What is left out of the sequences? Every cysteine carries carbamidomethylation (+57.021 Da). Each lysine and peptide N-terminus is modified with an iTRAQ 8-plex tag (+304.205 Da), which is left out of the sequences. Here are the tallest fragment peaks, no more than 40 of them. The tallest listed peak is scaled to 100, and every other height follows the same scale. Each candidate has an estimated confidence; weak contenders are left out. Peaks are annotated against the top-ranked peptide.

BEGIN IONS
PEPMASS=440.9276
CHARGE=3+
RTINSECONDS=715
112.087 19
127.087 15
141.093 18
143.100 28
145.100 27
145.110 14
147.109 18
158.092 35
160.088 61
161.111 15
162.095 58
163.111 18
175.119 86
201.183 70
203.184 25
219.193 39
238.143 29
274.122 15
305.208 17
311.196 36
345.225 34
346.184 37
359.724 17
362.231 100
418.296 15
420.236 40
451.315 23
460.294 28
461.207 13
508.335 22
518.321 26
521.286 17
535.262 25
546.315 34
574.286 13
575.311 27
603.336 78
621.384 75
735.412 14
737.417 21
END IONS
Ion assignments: 451.315 y1 +K, 508.335 y2 +G, 621.384 y3 +P[Oxidation], 311.196 y3^2, 359.724 y4^2 +P, 362.231 b1 +G, 546.315 b3 +P[Oxidation]A, 603.336 b4 +G, 518.321 a3, 305.208 whole tag
Best match: GP[Oxidation]AGPP[Oxidation]GK
Confidence: leaning
Observed mass: 1319.761 Da

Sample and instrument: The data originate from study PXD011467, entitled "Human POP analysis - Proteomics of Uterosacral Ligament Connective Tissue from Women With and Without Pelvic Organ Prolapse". Derived from Homo sapiens. Conditions of this sample: material: uterosacral ligament connective tissue. Peptides were produced with trypsin as the protease. The peptides were measured on Q Exactive.